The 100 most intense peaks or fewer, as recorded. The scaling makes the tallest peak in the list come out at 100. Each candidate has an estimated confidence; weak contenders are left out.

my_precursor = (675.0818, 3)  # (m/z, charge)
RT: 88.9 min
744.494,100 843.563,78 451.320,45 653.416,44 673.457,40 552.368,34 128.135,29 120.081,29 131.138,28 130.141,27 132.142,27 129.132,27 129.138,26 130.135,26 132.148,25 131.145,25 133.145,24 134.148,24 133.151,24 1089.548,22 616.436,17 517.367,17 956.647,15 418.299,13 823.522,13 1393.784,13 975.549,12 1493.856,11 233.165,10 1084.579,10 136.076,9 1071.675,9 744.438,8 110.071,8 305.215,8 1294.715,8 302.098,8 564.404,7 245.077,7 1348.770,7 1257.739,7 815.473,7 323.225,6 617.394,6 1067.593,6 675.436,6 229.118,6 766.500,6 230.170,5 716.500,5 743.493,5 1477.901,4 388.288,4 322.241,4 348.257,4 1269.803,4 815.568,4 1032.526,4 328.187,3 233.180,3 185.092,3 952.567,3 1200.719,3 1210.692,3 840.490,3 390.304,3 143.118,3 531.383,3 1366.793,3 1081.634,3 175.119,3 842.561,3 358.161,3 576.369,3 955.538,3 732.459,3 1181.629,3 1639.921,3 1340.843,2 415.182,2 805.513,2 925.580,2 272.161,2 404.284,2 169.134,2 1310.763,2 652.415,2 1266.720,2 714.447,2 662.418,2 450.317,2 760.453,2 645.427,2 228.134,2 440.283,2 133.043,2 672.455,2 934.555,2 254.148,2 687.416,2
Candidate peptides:
  [+304.2071]-LVVGAVIDEGLTTK[+304.2071] [99%]
Modified residues: a TMTpro tag on the N-terminus and a TMTpro tag on K14 | Theoretical neutral mass: 2022.2222 Da | Mass error: +0.7 ppm | Protein's organism: Rattus norvegicus | Precursor neutral mass: 2022.224 Da | Order not fixed by the main ion series: none
Peaks accounted for:
- b5+, 744.49
- b6+, 843.56
- y1+, 451.32
- y3+, 653.42
- b4+, 673.46
- y2+, 552.37
- tag reporter, 128.14
- tag reporter, 131.14
- tag reporter, 130.14
- tag reporter, 132.14
- tag reporter, 129.13
- tag reporter, 129.14
- tag reporter, 130.14
- tag reporter, 132.15
- tag reporter, 131.15
- tag reporter, 133.15
- tag reporter, 134.15
- tag reporter, 133.15
- b3+, 616.44
- b2+, 517.37
- b7+, 956.65
- b1+, 418.30
- y5+, 823.52
- b8+, 1071.68
- whole tag, 305.22
- internal DEG, 302.10
- internal DE, 245.08
- b10+, 1257.74
- y7+, 1067.59
- internal ID, 229.12
- y4+, 766.50
- a5+, 716.50
- a6+, 815.57
- internal VID, 328.19
- y6+, 952.57
- b9+, 1200.72
- a1+, 390.30
- internal IDE, 358.16
- internal IDEG, 415.18
- y5-H2O+, 805.51
- internal GLT, 272.16
- internal VGA, 228.13
- y6-H2O+, 934.56
- internal GLT-H2O, 254.15

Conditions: The material is from Rattus norvegicus. The sample: material: hippocampus; time: aged (70 weeks old at start); tmt mix: ethanol gavage and water gavage rats; fraction: 9. The proteins had been digested by trypsin. Acquired on Q Exactive HF.